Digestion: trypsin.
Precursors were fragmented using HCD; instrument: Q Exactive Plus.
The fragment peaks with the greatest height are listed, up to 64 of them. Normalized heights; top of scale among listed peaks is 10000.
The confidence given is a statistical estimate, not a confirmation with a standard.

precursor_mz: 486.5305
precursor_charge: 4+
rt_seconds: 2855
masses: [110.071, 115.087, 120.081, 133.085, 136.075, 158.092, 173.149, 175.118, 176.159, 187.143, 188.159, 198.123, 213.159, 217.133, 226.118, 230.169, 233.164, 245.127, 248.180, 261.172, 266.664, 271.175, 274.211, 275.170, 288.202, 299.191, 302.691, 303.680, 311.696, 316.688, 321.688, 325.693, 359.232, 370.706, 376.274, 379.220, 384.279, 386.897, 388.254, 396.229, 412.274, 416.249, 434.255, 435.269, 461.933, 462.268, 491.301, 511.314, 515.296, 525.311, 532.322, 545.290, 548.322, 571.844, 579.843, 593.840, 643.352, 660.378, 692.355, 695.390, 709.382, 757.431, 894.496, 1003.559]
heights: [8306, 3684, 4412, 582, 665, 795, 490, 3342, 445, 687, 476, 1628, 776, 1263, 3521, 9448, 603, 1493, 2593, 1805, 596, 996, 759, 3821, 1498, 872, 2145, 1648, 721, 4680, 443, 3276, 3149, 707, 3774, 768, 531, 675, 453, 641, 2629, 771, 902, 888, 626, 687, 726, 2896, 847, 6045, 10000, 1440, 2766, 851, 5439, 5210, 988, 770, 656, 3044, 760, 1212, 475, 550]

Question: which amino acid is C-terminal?
Arginine (R)

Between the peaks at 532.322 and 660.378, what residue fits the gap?
The two peaks differ by 128.056; this matches glutamine (Q), residue mass 128.059.

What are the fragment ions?
y1 +R: 175.12
y2 +L: 288.20
y3 +F: 435.27
y4 +P: 532.32
y4^2+: 266.66
y5 +Q: 660.38
y6 +P: 757.43
y6^2+: 379.22
y7 +H: 894.50
b1 +[TMT6plex]-W: 416.25
b2 +E: 545.29
b3 +F: 692.36
b4^2+ +K[TMT6plex]: 525.31
b5^2+ +H: 593.84
b5^3+: 396.23
y1-NH3: 158.09
y2-NH3: 271.18
y4-NH3: 515.30
y5-NH3: 643.35
y6-NH3^2+: 370.71
a1: 388.25
Imm-H: 110.07
Imm-F: 120.08
cleaved tag: 230.17

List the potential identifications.
[TMT6plex]-WEFK[TMT6plex]HPQPFLR - 0.99

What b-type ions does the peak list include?
b1, b2, b3, b4 and b5.

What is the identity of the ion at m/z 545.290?
m/z 545.290 is due to b2, that is, the first 2 residues (WE), charge 1+.

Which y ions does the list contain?
y1, y2, y3, y4, y5, y6 and y7.